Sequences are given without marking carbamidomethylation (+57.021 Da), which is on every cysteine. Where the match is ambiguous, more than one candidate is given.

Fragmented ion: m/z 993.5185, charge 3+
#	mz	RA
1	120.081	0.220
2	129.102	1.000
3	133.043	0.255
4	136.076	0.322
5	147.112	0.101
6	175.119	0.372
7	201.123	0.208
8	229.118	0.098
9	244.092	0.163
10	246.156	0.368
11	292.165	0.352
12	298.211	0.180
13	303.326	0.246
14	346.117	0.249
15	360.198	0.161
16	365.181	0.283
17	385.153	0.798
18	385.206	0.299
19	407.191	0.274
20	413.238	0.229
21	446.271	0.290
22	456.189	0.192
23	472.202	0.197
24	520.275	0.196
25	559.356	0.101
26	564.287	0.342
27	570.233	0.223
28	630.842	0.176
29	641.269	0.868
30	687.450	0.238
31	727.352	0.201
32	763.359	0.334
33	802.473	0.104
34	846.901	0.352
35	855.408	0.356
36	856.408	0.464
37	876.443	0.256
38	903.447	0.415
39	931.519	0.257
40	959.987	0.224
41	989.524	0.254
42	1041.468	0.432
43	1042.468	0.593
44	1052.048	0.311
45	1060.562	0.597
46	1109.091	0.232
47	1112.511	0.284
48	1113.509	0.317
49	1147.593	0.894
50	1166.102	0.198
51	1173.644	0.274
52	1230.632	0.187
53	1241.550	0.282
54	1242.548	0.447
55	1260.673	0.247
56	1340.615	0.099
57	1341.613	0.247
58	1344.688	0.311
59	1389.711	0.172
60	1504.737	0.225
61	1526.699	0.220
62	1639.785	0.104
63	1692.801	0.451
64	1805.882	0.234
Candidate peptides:
1) YKS[+27.9949]LQDIIAILGMDELSEEDKLTVAR (confidence 0.60)
2) [+27.9949]-YKSLQDIIAILGMDELSEEDKLTVAR (confidence 0.25)
3) YK[+27.9949]SLQDIIAILGMDELSEEDKLTVAR (confidence 0.05)
Interpreted peaks under the best match: [(136.076, "immonium Y"), (175.119, "y1"), (201.123, "int(LS)"), (229.118, "int(S[+27.9949]L)"), (244.092, "int(QD)"), (246.156, "y2"), (292.165, "b2"), (298.211, "int(IIA)"), (407.191, "b3"), (413.238, "int(DIIA)"), (446.271, "y4"), (472.202, "int(S[+27.9949]LQD)"), (520.275, "b4"), (559.356, "y5"), (630.842, "y11^2"), (687.450, "y6"), (763.359, "b6"), (802.473, "y7"), (846.901, "y15^2"), (876.443, "b7"), (903.447, "y16^2"), (931.519, "y8"), (959.987, "b17^2"), (989.524, "b8"), (1052.048, "y19^2"), (1060.562, "b9"), (1147.593, "y10"), (1166.102, "y21^2"), (1173.644, "b10"), (1260.673, "y11"), (1389.711, "y12"), (1504.737, "y13"), (1692.801, "y15"), (1805.882, "y16")]

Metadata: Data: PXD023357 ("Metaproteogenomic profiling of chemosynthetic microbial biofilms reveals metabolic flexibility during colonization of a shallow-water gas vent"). Conditions of this sample: organism: microbial mat metagenome (Epsilon- and Gammaproteobacteria); material: filamentous microbial biofilm; setting: shallow-water marine gas vent, about 3 m depth; extract: total protein, Laemmli buffer and urea, in-gel trypsin digest; method: label-free nanoLC-MS/MS, C18, Q Exactive HF, data-dependent acquisition. Protein cleavage by trypsin.